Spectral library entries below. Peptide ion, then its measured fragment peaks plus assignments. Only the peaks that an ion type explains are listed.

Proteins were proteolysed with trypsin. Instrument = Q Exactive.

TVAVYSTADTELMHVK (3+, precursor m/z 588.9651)
110.071 39 immonium H
129.102 66 y1-H2O
130.086 19 y1-NH3
136.075 426 immonium Y
143.118 162 int(VA-CO)
147.112 47 y1
171.112 114 int(VA)
173.128 999 a2
201.123 337 b2
223.107 61 int(YS-CO)
237.133 45 int(HV)
246.179 37 y2
251.102 51 int(YS)
272.160 127 b3
334.176 37 int(AVY)
383.241 106 y3
514.280 68 y4
627.360 64 y5
756.405 36 y6
857.449 76 y7
972.477 94 y8
1043.515 85 y9
1144.575 77 y10
1231.601 91 y11
ID confidence: 99%

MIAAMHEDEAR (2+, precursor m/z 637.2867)
104.053 131 immonium M
110.071 173 immonium H
175.118 123 y1
217.137 999 a2
245.131 154 b2
246.154 150 y2
316.168 205 b3
378.667 152 y6²⁺
515.222 177 y9²⁺
619.258 143 y5
756.317 428 y6
887.364 153 y7
958.385 174 y8
1029.435 711 y9
ID confidence: 99%

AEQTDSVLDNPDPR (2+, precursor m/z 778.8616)
101.071 98 immonium Q
173.092 81 a2
175.118 65 y1
201.086 85 b2
213.086 24 int(PD)
230.114 21 int(QT)
240.096 25 int(EQ-H2O)
255.145 20 y2-NH3
258.107 31 int(EQ)
272.171 999 y2
329.146 26 b3
345.140 23 int(QTD)
484.251 21 y4
598.290 92 y5
695.313 19 y6-H2O
713.318 70 y6
826.402 137 y7
925.468 37 y8
1127.530 40 y10
ID confidence: 99%

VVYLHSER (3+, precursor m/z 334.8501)
110.071 503 immonium H
136.075 999 immonium Y
171.149 406 a2
175.118 297 y1
235.143 289 int(VY-CO)
255.624 92 y4-H2O²⁺
263.138 143 int(VY)
264.629 552 y4²⁺
321.172 145 y5²⁺
391.193 464 y3
402.703 126 y6²⁺
528.252 720 y4
641.336 355 y5
804.396 94 y6
ID confidence: 99%

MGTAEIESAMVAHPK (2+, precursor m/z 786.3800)
104.053 158 immonium M
110.071 474 immonium H
129.102 871 y1-H2O
147.112 185 y1
189.067 217 b2
201.087 169 int(AE)
244.165 662 y2
272.106 510 b3-H2O
290.115 441 b3
343.138 158 b4-H2O
381.223 202 y3
452.264 139 y4
490.194 241 b5
682.367 190 y6
840.430 594 y8
969.484 999 y9
1082.548 754 y10
1211.593 243 y11
1282.651 160 y12
ID confidence: 99%

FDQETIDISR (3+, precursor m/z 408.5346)
101.071 209 immonium Q
112.087 57 immonium R-NH3
120.081 699 immonium F
158.092 122 y1-NH3
173.129 98 int(IS-CO)
175.119 401 y1
187.144 262 int(TI-CO)
197.128 91 int(TI-H2O)
201.123 320 int(IS)
215.139 63 int(TI)
229.118 81 int(ID)
244.092 107 int(DQ)
245.124 198 y2-NH3
258.109 74 int(QE)
262.150 340 y2
263.102 121 b2
375.234 467 y3
391.159 107 b3
490.261 999 y4
603.238 67 b5-H2O
603.343 107 y5
ID confidence: 99%